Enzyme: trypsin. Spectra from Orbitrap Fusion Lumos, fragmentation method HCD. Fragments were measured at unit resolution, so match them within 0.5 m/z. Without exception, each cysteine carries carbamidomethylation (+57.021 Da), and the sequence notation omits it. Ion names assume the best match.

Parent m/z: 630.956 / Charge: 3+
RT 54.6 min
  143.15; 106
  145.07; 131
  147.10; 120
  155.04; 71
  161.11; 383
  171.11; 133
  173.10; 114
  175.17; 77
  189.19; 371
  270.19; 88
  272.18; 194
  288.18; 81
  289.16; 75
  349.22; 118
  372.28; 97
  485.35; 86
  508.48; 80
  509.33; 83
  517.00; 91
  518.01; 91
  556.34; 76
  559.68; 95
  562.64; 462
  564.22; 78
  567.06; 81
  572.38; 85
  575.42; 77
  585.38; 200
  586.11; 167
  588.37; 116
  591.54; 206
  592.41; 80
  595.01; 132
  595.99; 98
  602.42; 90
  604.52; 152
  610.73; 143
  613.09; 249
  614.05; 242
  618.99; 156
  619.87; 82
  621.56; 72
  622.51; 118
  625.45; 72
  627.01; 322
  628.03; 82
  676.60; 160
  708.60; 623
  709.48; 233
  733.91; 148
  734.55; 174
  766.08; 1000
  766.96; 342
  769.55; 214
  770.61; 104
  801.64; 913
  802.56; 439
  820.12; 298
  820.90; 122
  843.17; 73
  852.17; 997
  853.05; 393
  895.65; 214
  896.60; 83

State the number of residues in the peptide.
17 residues in total.

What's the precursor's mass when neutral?
Take the m/z, subtract 1.00728, multiply what remains by 3, and you get 1889.846 Da.

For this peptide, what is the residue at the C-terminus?
Lysine, symbol K.

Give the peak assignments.
- 147.10: y1
- 349.22: y3
- 175.17: y3++
- 575.42: y5
- 288.18: y5++
- 518.01: y9++
- 627.01: y11++
- 708.60: y12++
- 766.08: y13++
- 801.64: y14++
- 852.17: y15++
- 895.65: y16++
- 189.19: b2
- 171.11: b2-H2O
- 272.18: b3-H2O
- 161.11: a2

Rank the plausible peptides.
TSTADYAM[+15.9949]FRVGPESDK (0.99)

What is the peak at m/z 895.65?
m/z 895.65 is y16++: the last 16 residues (STADYAMFRVGPESDK), charge 2+.